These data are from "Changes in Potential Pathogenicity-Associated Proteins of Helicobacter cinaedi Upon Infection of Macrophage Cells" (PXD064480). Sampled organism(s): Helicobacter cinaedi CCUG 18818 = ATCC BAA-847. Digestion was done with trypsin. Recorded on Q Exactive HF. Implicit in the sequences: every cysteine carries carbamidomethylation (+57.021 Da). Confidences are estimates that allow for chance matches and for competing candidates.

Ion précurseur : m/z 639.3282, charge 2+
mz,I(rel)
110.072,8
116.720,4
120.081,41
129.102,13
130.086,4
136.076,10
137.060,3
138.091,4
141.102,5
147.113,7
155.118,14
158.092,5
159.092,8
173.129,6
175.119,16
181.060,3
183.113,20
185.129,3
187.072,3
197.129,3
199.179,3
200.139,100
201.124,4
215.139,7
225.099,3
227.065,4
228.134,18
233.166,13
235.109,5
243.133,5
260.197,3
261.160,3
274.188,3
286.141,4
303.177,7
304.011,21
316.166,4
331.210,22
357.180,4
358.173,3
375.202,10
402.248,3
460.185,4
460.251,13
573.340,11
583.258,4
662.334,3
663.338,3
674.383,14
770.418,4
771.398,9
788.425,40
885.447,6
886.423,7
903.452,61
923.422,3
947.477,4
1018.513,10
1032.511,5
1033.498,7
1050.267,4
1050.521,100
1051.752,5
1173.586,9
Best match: NLFDNTIEGVR, almost certain
Mods: none
Chemical formula: C55H88N16O19
Monoisotopic mass: 1276.6412 Da
Explained intensity: 71%
Protein: Carbamoyl phosphate synthase small chain (carA, A0AAI8MKJ3)
Residues: 333-343
Organism: Helicobacter cinaedi
Measured neutral mass: 1276.642 Da
Residues whose order the peaks leave open: N1-L2
Fragment ions: 175.119 y1 | 274.188 y2 | 331.210 y3 | 460.251 y4 | 573.340 y5 | 674.383 y6 | 788.425 y7 | 903.452 y8 | 1050.521 y9 | 228.134 b2 | 375.202 b3 | 158.092 y1-NH3 | 770.418 y7-H2O | 771.398 y7-NH3 | 885.447 y8-H2O | 886.423 y8-NH3 | 1032.511 y9-H2O | 1033.498 y9-NH3 | 358.173 b3-NH3 | 200.139 a2 | 187.072 EG internal | 197.129 TI-H2O internal | 215.139 TI internal | 233.166 LF-CO internal | 243.133 IE internal | 261.160 LF internal | 286.141 EGV internal | 120.081 imm. F